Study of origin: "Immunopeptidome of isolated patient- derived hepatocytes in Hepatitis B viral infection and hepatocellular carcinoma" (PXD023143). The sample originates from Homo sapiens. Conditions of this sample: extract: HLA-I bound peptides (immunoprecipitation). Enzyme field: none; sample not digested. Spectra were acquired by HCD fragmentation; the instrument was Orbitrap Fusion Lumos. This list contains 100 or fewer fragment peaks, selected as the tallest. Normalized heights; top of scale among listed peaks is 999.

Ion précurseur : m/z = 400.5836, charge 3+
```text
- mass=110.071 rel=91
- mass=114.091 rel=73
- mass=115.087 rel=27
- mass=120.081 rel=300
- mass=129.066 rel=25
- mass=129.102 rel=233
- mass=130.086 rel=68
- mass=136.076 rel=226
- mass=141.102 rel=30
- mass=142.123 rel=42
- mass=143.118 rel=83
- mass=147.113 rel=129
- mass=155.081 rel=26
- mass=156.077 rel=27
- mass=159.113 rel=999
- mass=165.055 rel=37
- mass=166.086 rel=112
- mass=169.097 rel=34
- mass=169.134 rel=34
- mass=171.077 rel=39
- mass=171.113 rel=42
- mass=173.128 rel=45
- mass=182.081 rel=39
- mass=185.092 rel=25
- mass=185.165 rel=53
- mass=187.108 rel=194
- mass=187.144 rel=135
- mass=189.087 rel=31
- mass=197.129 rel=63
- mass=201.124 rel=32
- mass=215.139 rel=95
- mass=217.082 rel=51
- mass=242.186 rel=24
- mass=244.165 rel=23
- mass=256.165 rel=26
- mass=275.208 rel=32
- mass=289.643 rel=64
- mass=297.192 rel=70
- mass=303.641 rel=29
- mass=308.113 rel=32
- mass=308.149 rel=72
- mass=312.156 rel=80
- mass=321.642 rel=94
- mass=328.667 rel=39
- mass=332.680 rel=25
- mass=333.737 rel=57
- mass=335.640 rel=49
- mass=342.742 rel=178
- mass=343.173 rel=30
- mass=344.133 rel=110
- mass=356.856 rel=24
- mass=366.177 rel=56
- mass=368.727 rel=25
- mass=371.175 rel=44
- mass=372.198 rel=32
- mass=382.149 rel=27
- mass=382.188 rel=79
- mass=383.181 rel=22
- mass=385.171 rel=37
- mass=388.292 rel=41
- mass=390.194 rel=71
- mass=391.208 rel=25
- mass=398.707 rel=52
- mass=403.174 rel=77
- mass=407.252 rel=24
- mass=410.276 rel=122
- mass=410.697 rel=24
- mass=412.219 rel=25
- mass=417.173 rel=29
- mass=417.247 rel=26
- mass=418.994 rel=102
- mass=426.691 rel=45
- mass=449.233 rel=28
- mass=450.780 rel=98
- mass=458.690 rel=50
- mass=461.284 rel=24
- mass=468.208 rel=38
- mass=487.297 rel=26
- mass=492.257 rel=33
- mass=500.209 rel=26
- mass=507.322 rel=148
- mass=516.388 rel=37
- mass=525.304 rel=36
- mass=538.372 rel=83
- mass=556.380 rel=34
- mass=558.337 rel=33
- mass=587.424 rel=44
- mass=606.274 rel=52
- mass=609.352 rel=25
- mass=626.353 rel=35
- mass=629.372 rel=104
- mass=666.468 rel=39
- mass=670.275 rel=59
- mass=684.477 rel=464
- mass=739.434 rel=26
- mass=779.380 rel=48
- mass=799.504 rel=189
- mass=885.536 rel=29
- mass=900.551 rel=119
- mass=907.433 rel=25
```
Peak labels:
- 147.113: y1
- 275.208: y2
- 388.292: y3
- 516.388: y4
- 587.424: y5
- 684.477: y6
- 342.742: y6(2+)
- 799.504: y7
- 900.551: y8
- 450.780: y8(2+)
- 507.322: y9(2+)
- 187.108: b2
- 129.102: y1-18
- 130.086: y1-17
- 169.097: b2-18
- 159.113: a2
- 297.192: int. PAK
- 385.171: int. TDPA
- 410.276: int. PAKL
- 412.219: int. DPAK
- 538.372: int. PAKLK
ID: SVLTDPAKLKK
Confidence: 99%
Modified residues: none | Chemical formula: C54H98N14O16 | Calculated mass: 1198.7285 Da | Precursor mass error: +0.4 ppm | Matched intensity: 45% | Bond coverage: 9 of 10 | Organism: Homo sapiens | Measured neutral mass: 1198.729 Da | Residues whose order the peaks leave open: S1-V2